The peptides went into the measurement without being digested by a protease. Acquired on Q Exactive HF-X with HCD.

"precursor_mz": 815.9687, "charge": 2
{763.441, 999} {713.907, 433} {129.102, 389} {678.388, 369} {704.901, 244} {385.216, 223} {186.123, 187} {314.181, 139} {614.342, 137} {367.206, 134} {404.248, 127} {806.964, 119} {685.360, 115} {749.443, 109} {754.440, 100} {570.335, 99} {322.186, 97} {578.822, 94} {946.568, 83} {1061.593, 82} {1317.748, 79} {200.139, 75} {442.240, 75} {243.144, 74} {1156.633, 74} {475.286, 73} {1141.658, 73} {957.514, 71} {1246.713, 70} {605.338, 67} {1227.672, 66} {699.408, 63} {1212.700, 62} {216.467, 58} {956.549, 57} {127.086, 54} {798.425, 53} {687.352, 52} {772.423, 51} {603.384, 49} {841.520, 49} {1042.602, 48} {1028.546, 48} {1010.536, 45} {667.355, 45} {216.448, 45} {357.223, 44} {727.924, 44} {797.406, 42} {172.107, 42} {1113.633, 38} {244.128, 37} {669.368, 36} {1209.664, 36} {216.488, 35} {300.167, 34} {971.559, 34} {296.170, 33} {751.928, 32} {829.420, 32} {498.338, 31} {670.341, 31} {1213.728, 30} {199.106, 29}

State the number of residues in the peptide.
18 residues.

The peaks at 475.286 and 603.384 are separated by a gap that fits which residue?
Difference 128.098, in line with lysine (K) (residue mass 128.095).

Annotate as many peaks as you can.
int(GK) (186.123); int(KA) (200.139); int(GGK) (243.144); int(KD) (244.128); b4-H2O (296.170); b4 (314.181); a5 (357.223); b5-H2O (367.206); b5 (385.216); y4 (404.248); b6 (442.240); y5 (475.286); b7 (570.335); b13²⁺ (578.822); y6 (603.384); b14-H2O²⁺ (605.338); b14²⁺ (614.342); b8-H2O (667.355); b15²⁺ (678.388); b8 (685.360); b16-H2O²⁺ (704.901); b16²⁺ (713.907); y16²⁺ (751.928); b17-H2O²⁺ (754.440); b17²⁺ (763.441); parent-H2O²⁺ (806.964); b10 (829.420); y9-H2O (841.520); y10 (946.568); b11 (957.514); b12-H2O (1010.536); b12 (1028.546); y11 (1061.593); b13 (1156.633); b14-H2O (1209.664); b14 (1227.672); y13 (1246.713); y14 (1317.748)

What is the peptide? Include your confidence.
AGGKAGKDSGKAKAKAVS (0.99)

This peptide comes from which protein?
Histone H2A (HERILL_LOCUS12911, A0A7R8V2G8), residues 2 to 19.

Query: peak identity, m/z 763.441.
The annotation at m/z 763.441 is b17²⁺, which stands for the first 17 residues (AGGKAGKDSGKAKAKAV), charge 2+.

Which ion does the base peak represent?
The ion observed at m/z 763.441 is b17²⁺. It represents the first 17 residues (AGGKAGKDSGKAKAKAV), charge 2+.